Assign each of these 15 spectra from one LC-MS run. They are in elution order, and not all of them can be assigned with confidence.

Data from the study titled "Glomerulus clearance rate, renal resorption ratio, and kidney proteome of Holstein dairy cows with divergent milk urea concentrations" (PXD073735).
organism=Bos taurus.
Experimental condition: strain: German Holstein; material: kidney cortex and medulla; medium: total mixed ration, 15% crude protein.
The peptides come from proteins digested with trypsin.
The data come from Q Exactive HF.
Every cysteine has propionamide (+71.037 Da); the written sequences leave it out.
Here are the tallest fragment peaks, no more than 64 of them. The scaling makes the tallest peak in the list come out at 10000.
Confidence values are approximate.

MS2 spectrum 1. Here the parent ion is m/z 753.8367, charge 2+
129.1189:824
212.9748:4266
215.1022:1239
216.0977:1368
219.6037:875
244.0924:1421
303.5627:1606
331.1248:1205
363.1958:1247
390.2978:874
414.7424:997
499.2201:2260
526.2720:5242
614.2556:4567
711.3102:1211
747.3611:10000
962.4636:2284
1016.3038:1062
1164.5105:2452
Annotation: 363.1958: y3 +STR, 747.3611: y7, 1164.5105: y11, 215.1022: b2 +VD, 331.1248: int DQS
Top candidate: VDQSDSQPSEASTR [90%]

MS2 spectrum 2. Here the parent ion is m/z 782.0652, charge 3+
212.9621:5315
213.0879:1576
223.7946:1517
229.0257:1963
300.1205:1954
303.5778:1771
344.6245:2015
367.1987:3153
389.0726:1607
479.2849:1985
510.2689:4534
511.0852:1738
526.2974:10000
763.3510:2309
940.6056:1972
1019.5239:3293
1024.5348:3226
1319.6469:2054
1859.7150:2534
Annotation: 526.2974: y5, 1019.5239: y11, 510.2689: y11²⁺, 1024.5348: b10, 300.1205: int PDS
Top candidate: KSLPAPSSQQPDSPGGGPQPPGQK as its M+2 isotope [60%]

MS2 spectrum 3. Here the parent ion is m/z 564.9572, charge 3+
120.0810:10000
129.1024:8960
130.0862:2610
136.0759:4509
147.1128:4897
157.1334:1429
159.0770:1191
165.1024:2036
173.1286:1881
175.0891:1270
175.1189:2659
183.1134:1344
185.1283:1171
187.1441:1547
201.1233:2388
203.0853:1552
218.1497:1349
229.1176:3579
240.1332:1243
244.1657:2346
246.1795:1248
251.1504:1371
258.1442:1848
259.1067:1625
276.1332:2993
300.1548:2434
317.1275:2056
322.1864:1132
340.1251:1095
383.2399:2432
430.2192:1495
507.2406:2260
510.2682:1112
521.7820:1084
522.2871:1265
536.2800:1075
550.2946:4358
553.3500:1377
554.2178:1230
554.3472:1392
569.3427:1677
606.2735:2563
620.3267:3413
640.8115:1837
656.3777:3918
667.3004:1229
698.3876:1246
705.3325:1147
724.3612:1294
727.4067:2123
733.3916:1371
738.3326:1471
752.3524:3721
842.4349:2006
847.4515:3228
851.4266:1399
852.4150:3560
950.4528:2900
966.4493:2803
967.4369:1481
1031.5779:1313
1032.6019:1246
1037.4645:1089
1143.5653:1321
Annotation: 147.1128: y1 +K, 246.1795: y2 +V, 383.2399: y3 +H, 569.3427: y5 +SV, 656.3777: y6 +S, 727.4067: y7 +A, 842.4349: y8 +D, 1143.5653: y11 +SDV, 640.8115: y12²⁺ +H, 229.1176: b2 +[+27.9949]-TV, 300.1548: b3 +A, 550.2946: b5 +IH, 752.3524: b7 +SD, 851.4266: b8 +V, 966.4493: b9 +D, 606.2735: b12²⁺ +ASS, 129.1024: y1-H2O, 130.0862: y1-NH3, 724.3612: y14-NH3²⁺, 201.1233: a2, 322.1864: int AIH, 340.1251: int HSD
Top candidate: [+27.9949]-TVAIHSDVDASSVHVK [80%]

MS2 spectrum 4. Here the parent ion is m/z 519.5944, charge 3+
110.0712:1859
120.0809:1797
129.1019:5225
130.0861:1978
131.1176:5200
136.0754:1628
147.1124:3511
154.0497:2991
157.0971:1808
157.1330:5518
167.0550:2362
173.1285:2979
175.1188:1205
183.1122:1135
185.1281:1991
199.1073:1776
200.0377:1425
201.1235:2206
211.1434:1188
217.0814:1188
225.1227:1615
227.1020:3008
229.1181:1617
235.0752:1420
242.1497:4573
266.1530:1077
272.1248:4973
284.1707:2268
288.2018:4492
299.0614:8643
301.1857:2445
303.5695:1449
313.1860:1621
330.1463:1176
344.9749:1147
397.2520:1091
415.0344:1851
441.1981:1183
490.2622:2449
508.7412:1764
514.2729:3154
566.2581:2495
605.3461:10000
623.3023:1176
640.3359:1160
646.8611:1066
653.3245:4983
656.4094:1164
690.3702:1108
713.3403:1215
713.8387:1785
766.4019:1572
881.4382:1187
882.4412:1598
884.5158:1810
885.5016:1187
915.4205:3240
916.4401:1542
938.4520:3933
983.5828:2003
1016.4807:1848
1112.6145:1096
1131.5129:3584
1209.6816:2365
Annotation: 147.1124: y1 +K, 284.1707: y2 +H, 397.2520: y3 +L, 640.3359: y5 +NE, 915.4205: y7 +GW[+31.9898], 1016.4807: y8 +T, 508.7412: y8²⁺, 1131.5129: y9 +D, 566.2581: y9²⁺, 242.1497: b2 +LQ, 313.1860: b3 +A, 129.1019: y1-H2O, 130.0861: y1-NH3, 623.3023: y5-NH3, 713.3403: y12-H2O²⁺, 713.8387: y12-NH3²⁺, 225.1227: b2-NH3, 110.0712: H immonium
Top candidate: LQALDTGW[+31.9898]NELHK [85%]

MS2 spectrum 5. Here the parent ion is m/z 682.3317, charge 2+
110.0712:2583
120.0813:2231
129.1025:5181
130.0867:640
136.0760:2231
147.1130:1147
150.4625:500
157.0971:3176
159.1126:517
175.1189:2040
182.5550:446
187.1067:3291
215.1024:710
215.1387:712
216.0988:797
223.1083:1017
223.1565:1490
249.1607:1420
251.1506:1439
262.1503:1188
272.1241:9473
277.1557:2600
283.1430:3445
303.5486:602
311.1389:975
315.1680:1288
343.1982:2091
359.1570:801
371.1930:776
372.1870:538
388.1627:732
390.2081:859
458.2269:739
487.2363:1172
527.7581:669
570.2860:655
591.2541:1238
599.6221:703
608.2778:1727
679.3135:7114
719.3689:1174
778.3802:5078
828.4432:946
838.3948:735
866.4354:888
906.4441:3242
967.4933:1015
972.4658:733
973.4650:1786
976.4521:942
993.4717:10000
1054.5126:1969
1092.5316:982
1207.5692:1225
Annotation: 175.1189: y1 +R, 262.1503: y2 +S, 390.2081: y3 +Q, 608.2778: y4 +W[+31.9898], 679.3135: y5 +A, 778.3802: y6 +V, 906.4441: y7 +Q, 993.4717: y8 +S, 1092.5316: y9 +V, 1207.5692: y10 +D, 157.0971: b2 +GV, 272.1241: b3 +D, 371.1930: b4 +V, 458.2269: b5 +S, 591.2541: y4-NH3, 976.4521: y8-NH3, 129.1025: a2, 343.1982: a4, 159.1126: int VS-CO, 187.1067: int VS, 215.1024: int VD, 216.0988: int SQ, 315.1680: int VSQ
Top candidate: GVDVSQVAW[+31.9898]QSR [90%]

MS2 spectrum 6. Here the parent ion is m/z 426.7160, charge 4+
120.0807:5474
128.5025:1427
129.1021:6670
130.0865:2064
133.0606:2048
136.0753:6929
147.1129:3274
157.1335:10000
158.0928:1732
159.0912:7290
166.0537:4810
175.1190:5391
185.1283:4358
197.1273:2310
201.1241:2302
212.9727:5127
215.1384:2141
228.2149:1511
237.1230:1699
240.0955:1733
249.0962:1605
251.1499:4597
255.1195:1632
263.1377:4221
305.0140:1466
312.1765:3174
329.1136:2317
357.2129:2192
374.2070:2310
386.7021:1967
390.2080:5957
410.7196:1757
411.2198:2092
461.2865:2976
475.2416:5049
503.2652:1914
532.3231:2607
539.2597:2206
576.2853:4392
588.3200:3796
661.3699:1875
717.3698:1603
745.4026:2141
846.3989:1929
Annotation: 175.1190: y1 +R, 312.1765: y2 +H, 475.2416: y3 +Y, 588.3200: y4 +I, 717.3698: y5 +E, 846.3989: y6 +E, 185.1283: b2 +AI, 158.0928: y1-NH3, 157.1335: a2, 136.0753: Y immonium
Top candidate: AIIHQYMEEIYHR as its M+1 isotope [99%]

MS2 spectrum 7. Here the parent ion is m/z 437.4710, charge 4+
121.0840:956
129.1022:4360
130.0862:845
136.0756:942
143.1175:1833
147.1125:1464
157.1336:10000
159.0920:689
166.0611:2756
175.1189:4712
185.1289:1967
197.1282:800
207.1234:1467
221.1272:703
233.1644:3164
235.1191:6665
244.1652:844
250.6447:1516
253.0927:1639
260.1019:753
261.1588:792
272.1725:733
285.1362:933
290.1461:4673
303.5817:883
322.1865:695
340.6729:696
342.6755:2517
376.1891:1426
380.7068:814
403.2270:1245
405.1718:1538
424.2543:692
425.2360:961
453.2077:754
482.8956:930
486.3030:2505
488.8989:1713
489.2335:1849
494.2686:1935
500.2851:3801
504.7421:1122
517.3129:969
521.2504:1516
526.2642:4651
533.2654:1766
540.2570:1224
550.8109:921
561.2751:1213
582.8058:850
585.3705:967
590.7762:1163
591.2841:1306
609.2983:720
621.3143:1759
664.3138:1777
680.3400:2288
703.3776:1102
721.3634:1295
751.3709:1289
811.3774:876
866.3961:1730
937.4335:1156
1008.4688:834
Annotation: 175.1189: y1 +R, 290.1461: y2 +D, 405.1718: y3 +D, 533.2654: y4 +K, 680.3400: y5 +F, 340.6729: y5²⁺, 751.3709: y6 +A, 376.1891: y6²⁺, 866.3961: y7 +D, 937.4335: y8 +A, 1008.4688: y9 +A, 504.7421: y9²⁺, 540.2570: y10²⁺ +A, 590.7762: y11²⁺ +T, 664.3138: y12²⁺ +F, 488.8989: y13³⁺ +H, 521.2504: y14³⁺ +P, 185.1289: b2 +AI, 157.1336: a2, 489.2335: y13³⁺ iso1
Top candidate: AIPHFTAAADAFKDDR as its M+1 isotope [99%]

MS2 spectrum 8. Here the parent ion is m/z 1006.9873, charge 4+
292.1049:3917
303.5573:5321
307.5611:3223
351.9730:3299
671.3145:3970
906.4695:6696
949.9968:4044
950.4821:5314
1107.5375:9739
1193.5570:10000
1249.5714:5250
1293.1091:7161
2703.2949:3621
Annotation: 906.4695: y16²⁺, 1107.5375: y20²⁺, 1193.5570: y22²⁺ +GD, 1293.1091: y24²⁺ +AQ
Top candidate: VDGPDVALKDSDQVAQGDGEESPAAEEQLLGEQIKEEK as its M+1 isotope [60%]

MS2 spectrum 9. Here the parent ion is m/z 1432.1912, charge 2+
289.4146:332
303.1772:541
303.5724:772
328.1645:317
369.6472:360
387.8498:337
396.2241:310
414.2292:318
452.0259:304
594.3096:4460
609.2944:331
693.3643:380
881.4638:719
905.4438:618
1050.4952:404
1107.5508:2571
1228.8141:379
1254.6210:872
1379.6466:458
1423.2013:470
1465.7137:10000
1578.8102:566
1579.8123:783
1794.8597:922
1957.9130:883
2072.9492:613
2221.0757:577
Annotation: 303.1772: y3 +AGR, 594.3096: y6 +PGH, 881.4638: y9 +STV, 1107.5508: y11 +PE, 1254.6210: y12 +F, 1465.7137: y14 +PN, 1578.8102: y15 +I, 1794.8597: y17 +SE, 1957.9130: y18 +Y, 2072.9492: y19 +D, 414.2292: b4, 905.4438: b8, 396.2241: b4-H2O, 1050.4952: b9-H2O, 1379.6466: b12-H2O, 1423.2013: precursor-NH3²⁺, 1579.8123: y15 iso1
Top candidate: LTQAQTFDYSEIPNFPESTVPGHAGR as its M+1 isotope [90%]

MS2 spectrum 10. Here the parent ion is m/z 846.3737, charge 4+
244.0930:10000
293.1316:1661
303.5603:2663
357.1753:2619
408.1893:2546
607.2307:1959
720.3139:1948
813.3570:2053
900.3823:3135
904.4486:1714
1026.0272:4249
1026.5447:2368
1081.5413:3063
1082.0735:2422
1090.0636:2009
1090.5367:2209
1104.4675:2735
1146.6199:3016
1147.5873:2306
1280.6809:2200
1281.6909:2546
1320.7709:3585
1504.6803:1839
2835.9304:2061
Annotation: 408.1893: y3 +M[+15.9949]NK, 813.3570: y6 +YQN, 900.3823: y7 +S, 1104.4675: y9 +GF, 607.2307: b5, 720.3139: b6 +I, 244.0930: int DAG, 357.1753: int DQI
Top candidate: SEFDQIDTSNPNCVVIADAGEGFSYQNM[+15.9949]NK as its M+2 isotope [55%]

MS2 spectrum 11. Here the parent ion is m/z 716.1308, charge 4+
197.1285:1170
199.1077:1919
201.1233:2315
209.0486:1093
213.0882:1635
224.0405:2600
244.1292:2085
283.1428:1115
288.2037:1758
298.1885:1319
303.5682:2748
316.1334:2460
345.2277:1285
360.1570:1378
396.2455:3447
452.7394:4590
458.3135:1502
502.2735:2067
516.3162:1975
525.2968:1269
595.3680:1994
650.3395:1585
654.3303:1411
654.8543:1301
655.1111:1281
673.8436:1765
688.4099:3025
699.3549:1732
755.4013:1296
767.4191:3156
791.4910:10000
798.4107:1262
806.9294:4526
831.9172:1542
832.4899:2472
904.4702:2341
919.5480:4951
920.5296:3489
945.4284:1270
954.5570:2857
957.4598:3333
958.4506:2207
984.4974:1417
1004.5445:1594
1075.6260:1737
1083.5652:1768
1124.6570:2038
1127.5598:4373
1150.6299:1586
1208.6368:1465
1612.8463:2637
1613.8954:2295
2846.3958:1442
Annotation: 345.2277: y3 +AVR, 458.3135: y4 +L, 595.3680: y5 +H, 298.1885: y5²⁺, 791.4910: y7 +PV, 396.2455: y7²⁺, 954.5570: y8 +Y, 1124.6570: y10 +GL, 1612.8463: y14, 806.9294: y14²⁺, 1150.6299: y20²⁺, 767.4191: y20³⁺, 244.1292: b3 +SGV, 798.4107: y14-NH3²⁺, 316.1334: int PAM[+15.9949], 360.1570: int PDF, 654.3303: int PAM[+15.9949]PQL, 688.4099: int PQLLHV
Top candidate: SGVPAM[+15.9949]PQLLHVPDFEGLYPVHLAVR as its M+3 isotope [85%]

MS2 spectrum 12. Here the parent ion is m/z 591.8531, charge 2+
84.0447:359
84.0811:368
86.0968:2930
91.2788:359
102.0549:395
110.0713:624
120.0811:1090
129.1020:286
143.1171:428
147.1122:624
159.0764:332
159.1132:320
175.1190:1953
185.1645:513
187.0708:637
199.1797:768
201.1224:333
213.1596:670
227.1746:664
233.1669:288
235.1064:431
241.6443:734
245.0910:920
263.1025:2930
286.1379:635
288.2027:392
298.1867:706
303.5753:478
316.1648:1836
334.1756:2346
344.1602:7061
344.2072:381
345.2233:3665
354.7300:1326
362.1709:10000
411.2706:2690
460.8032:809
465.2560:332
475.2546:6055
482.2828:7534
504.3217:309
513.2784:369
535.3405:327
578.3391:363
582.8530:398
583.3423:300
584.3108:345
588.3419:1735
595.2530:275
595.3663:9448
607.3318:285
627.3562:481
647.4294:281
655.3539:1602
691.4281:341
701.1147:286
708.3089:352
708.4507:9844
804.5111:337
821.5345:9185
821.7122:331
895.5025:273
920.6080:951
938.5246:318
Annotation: 175.1190: y1 +R, 288.2027: y2 +I, 345.2233: y3 +G, 482.2828: y4 +H, 595.3663: y5 +L, 298.1867: y5²⁺, 708.4507: y6 +L, 354.7300: y6²⁺, 821.5345: y7 +L, 411.2706: y7²⁺, 920.6080: y8 +V, 460.8032: y8²⁺, 504.3217: y9²⁺ +S, 263.1025: b2 +[+27.9949]-FS, 362.1709: b3 +V, 475.2546: b4 +L, 588.3419: b5 +L, 895.5025: b8 +LHG, 465.2560: y4-NH3, 578.3391: y5-NH3, 691.4281: y6-NH3, 804.5111: y7-NH3, 245.0910: b2-H2O, 344.1602: b3-H2O, 235.1064: a2, 334.1756: a3, 582.8530: precursor-H2O²⁺, 583.3423: precursor-NH3²⁺, 185.1645: int VL-CO, 199.1797: int LL-CO, 213.1596: int VL, 227.1746: int LL, 86.0968: L/I immonium, 110.0713: H immonium, 120.0811: F immonium
Top candidate: [+27.9949]-FSVLLLHGIR [90%]

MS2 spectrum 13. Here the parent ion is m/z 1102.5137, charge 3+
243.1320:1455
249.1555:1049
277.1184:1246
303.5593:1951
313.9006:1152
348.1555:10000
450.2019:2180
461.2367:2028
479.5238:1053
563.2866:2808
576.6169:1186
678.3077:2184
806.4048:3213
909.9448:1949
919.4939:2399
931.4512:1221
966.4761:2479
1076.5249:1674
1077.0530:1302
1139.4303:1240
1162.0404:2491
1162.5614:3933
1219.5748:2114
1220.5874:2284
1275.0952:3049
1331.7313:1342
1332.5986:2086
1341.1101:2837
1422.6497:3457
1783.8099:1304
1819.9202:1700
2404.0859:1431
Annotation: 450.2019: y3 +CEK, 563.2866: y4 +L, 678.3077: y5 +D, 806.4048: y6 +K, 919.4939: y7 +L, 1331.7313: y11, 909.9448: y15²⁺, 966.4761: y16²⁺ +I, 1076.5249: y18²⁺ +GY, 1162.0404: y20²⁺ +GN, 1219.5748: y21²⁺ +D, 1341.1101: y23²⁺ +DQ, 1422.6497: y24²⁺ +Y, 348.1555: b3 +AFE, 461.2367: b4 +L, 1275.0952: y22-NH3²⁺, 1332.5986: y23-NH3²⁺, 243.1320: int EL, 277.1184: int FE
Top candidate: AFELYDQDGNGYIDENELDALLKDLCEK as its M+1 isotope [99%]

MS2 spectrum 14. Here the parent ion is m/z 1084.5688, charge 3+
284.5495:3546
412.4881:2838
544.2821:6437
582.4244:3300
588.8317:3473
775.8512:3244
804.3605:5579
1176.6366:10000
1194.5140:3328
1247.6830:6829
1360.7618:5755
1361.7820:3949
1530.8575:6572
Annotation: 544.2821: y4, 1176.6366: y9, 588.8317: y9²⁺, 1247.6830: y10 +A, 1360.7618: y11 +I, 1530.8575: y13 +AV, 1194.5140: b11, 775.8512: b15²⁺, 804.3605: b16²⁺ +G
Top candidate: ESQELAQHAAEIGADGIAVIAPFFLKPWNK as its M+1 isotope [60%]

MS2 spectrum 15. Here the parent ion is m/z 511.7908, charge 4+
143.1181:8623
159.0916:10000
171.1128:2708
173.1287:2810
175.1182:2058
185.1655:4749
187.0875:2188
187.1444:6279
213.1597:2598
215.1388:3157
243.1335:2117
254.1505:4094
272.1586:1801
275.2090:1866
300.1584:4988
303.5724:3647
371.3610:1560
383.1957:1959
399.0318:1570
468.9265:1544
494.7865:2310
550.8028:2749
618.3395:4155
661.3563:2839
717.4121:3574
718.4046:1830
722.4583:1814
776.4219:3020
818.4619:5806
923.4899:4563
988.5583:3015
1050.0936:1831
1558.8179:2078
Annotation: 275.2090: y2 +KK, 618.3395: y5 +DDI, 717.4121: y6 +V, 818.4619: y7 +T, 988.5583: y9 +GL, 494.7865: y9²⁺, 171.1128: b2 +GL, 272.1586: b3 +T, 550.8028: y10-NH3²⁺, 254.1505: b3-H2O, 722.4583: b7-H2O, 143.1181: a2, 187.1444: int LT-CO, 215.1388: int LT, 243.1335: int IE, 159.0916: W immonium
Top candidate: GLTLIELWEGLTVDDIKK as its M+1 isotope [90%]